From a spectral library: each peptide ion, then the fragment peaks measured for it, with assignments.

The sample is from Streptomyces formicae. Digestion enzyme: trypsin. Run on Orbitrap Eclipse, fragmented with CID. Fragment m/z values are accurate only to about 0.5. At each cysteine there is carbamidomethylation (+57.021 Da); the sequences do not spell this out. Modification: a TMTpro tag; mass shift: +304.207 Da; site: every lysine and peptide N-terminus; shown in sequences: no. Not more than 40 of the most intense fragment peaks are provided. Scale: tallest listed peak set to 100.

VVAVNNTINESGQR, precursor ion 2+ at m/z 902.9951
1402.69(100), 1647.82(64), 1303.61(63), 1648.81(44)
404.31(42) "b1", 1646.82(36), 1133.53(35), 1232.58(32)
1645.84(31), 804.53(28), 1650.78(27), 503.41(25) "b2"
894.90(25), 1401.67(22) "y13", 673.47(22) "b4", 574.41(21) "b3"
1359.72(20), 1132.53(20) "y10", 1649.80(19), 1302.59(19) "y12"
885.82(18), 886.48(17) "y8-H2O", 376.32(17) "a1", 885.35(15)
1116.60(13), 1403.72(13), 881.47(13), 1231.59(12) "y11"
447.23(12) "y4", 504.37(12), 575.37(12), 405.24(11) "b1 13C"
894.42(10), 1631.83(10) "b13 13C", 674.40(10) "b4 13C", 690.32(10) "y6"
1630.76(9) "b13", 1576.75(9), 1651.78(9), 787.54(9) "b5"
Estimated confidence: confident, 99%

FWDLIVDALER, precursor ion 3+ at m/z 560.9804
490.24(100) "b5 2+", 702.42(95) "y6", 539.81(58) "b6 2+", 866.47(53) "b4"
603.34(53) "y5", 543.31(44), 490.73(34), 433.63(32)
753.45(24) "b3", 703.37(22) "y6 13C", 632.89(21) "b8 2+", 689.40(19) "b9 2+"
540.32(16), 304.11(15) "y2", 815.49(14) "y7", 417.22(14) "y3"
488.31(14) "y4", 867.45(13) "b4 13C", 633.35(12), 754.29(12) "b3 13C"
446.23(11), 434.23(11), 979.56(11) "b5", 408.22(10) "y7 2+"
604.22(10) "y5 13C", 351.65(10) "y6 2+", 526.13(10), 689.90(10)
487.24(9), 525.23(9), 487.78(8), 489.79(6)
544.24(6), 517.22(6), 551.84(5), 684.38(5) "y6-H2O"
552.31(5), 467.21(5), 980.54(5) "b5 13C", 215.14(5)
Estimated confidence: confident, 99%

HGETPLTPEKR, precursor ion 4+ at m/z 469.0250
572.85(100) "y7 2+", 573.41(47), 382.30(46) "y7 3+", 365.27(42) "b4 2+"
304.20(31) "y2 2+", 445.60(31), 314.69(30) "b3 2+", 460.01(29)
623.31(28) "y8 2+", 442.40(27) "b1", 356.19(20), 458.12(19)
667.80(19), 416.04(16) "y8 3+", 451.15(13), 729.37(12) "b4"
623.91(11), 524.32(10) "y6 2+", 221.62(10) "b1 2+", 443.09(10)
716.39(9) "y10 2+", 433.98(9), 572.28(9), 463.09(8)
304.79(8), 716.92(7), 207.64(7), 417.26(6)
250.10(6), 356.67(6), 409.91(6), 633.87(6) "b9 2+"
628.31(6) "b3", 624.81(6), 376.35(6), 421.83(5)
300.69(5), 511.74(5), 632.31(5), 441.29(5)
Estimated confidence: confident, 99%

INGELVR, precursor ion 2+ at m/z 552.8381
949.54(100), 948.56(75), 718.40(71) "b4", 944.50(62)
930.54(51) "b6", 943.53(49), 831.48(47) "b5", 387.24(46) "y3"
544.33(36), 946.47(31), 947.58(25), 517.65(21)
687.35(20) "y6", 543.80(19) "p-H2O 2+", 418.29(19) "b1", 950.58(17)
175.09(16) "y1", 875.47(16), 945.40(15), 517.01(12)
531.93(9), 977.51(7), 931.54(7) "b6 13C", 416.26(7)
872.47(6), 590.28(6), 257.12(5) "y2-NH3", 976.56(5)
532.43(5) "b2", 974.43(4), 800.42(4), 390.29(4) "a1"
945.82(4), 305.15(3), 515.27(3) "b2-NH3", 719.32(3) "b4 13C"
690.44(3) "a4", 370.25(3) "y3-NH3", 973.48(3), 927.42(3)
Estimated confidence: fairly confident, 90%